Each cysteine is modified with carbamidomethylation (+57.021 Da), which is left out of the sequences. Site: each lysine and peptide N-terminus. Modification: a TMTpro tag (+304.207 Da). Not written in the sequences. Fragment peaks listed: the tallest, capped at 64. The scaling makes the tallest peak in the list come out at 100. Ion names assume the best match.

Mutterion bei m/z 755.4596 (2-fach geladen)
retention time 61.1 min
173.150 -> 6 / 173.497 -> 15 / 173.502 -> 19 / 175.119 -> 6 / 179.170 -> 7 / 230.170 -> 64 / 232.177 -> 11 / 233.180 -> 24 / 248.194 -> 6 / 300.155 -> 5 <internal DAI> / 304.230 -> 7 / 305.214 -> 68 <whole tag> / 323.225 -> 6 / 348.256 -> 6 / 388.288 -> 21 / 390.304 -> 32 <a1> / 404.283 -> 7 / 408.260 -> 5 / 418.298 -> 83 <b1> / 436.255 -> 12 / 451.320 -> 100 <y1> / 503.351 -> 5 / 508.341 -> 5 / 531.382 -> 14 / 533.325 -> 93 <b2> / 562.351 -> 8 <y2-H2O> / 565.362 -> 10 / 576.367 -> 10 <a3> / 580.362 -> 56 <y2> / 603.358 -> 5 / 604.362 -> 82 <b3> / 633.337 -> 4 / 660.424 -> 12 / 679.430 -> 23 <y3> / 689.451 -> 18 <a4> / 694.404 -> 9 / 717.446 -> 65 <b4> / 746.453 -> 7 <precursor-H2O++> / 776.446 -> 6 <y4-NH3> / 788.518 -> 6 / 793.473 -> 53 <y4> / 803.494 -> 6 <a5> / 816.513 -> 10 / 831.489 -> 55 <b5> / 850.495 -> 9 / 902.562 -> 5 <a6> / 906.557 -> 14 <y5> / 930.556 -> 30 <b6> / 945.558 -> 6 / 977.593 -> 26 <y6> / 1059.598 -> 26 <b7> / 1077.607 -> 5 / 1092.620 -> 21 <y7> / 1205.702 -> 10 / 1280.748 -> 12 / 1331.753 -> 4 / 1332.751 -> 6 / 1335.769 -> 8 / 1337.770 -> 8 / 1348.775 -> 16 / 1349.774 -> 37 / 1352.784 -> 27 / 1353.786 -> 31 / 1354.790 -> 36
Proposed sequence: LDAINVEK
Confidence: very high, 99%
Modifications: only the fixed ones
Chemical formula: C55[13C]14H118N12[15N]4O20
Monoisotopic mass: 1508.9059 Da
Error: -0.9 ppm
Explained intensity: 63%
Neutral mass: 1508.905 Da
Residues the ladder does not order: none

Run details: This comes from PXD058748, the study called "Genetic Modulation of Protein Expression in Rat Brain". The origin of the sample is Rattus norvegicus. Recorded for this sample: material: whole brain. Cleaved with trypsin. Fragmentation was carried out by HCD, with Orbitrap Fusion as the instrument.